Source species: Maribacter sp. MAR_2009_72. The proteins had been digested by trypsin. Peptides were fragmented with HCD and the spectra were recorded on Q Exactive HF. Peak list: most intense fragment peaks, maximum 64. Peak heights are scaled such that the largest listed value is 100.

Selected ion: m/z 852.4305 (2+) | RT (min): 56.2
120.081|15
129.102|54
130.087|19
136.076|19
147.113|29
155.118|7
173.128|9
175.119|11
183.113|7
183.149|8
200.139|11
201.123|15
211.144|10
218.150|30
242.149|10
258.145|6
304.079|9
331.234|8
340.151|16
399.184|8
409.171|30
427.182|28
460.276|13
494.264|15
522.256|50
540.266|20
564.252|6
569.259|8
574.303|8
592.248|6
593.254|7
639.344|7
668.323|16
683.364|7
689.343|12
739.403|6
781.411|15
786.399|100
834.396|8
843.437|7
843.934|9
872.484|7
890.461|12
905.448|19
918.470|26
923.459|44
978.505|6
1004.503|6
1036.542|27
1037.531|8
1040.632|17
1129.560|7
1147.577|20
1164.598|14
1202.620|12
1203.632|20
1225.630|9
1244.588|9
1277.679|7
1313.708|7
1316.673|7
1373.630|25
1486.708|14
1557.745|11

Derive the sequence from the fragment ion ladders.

The precursor ion at m/z 852.4305 carries charge 2+, so its neutral mass is 1702.846 Da.

Series: y; read from: C-terminus; start: water plus a proton (19.018):
y1 147.113: +128.095 = K
y2 218.150: +71.037 = A
y3 331.234: +113.084 = L/I
y4 460.276: +129.042 = E
y6 689.343: +229.067 = possibly D + N (order not shown)
y7 786.399: +97.056 = P
y8 923.459: +137.060 = H
y9 1036.542: +113.083 = L/I
y10 1164.598: +128.056 = Q
y11 1277.679: +113.081 = L/I
Between the last y ion and the whole peptide (MH+): 426.17 = residues not identified by this step

b series, reading in from the N-terminus, initial value a proton (1.007):
b? 340.151: +339.144 = residues not identified by this step
b? 427.182: +87.031 = S
b? 540.266: +113.084 = L/I
b? 668.323: +128.057 = Q
b? 781.411: +113.088 = L/I
b? 918.470: +137.059 = H
b? 1129.560: +211.090 = possibly N + P (order not shown)
b? 1244.588: +115.028 = D
b? 1373.630: +129.042 = E
b? 1486.708: +113.078 = L/I
b? 1557.745: +71.037 = A
End of the b ladder to MH+ - H2O: 128.10 = K

From b 1129.560, y 689.343 and the neutral mass: 114.04 = N

Result: [gap 339.144]SLQLHPNDELAK, incomplete where a mass is shown. L is written for L/I.

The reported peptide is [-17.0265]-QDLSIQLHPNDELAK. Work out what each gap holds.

- [-17.0265]-QDL: calculated 339.143, observed 339.144
Whole peptide: calculated 1702.853 Da, measured 1702.846.

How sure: 99%
Peak labels:
m/z 129.102: y1-H2O
m/z 130.087: y1-NH3
m/z 147.113: y1
m/z 200.139: y2-H2O
m/z 201.123: y2-NH3
m/z 218.150: y2
m/z 242.149: internal IQ
m/z 331.234: y3
m/z 340.151: b3
m/z 399.184: a4
m/z 409.171: b4-H2O
m/z 427.182: b4
m/z 460.276: y4
m/z 522.256: b5-H2O
m/z 540.266: b5
m/z 569.259: internal PNDEL
m/z 639.344: y11++
m/z 668.323: b6
m/z 689.343: y6
m/z 739.403: y13++
m/z 781.411: b7
m/z 786.399: y7
m/z 905.448: y8-H2O
m/z 918.470: b8
m/z 923.459: y8
m/z 1036.542: y9
m/z 1129.560: b10
m/z 1147.577: y10-NH3
m/z 1164.598: y10
m/z 1244.588: b11
m/z 1277.679: y11
m/z 1373.630: b12
m/z 1486.708: b13
m/z 1557.745: b14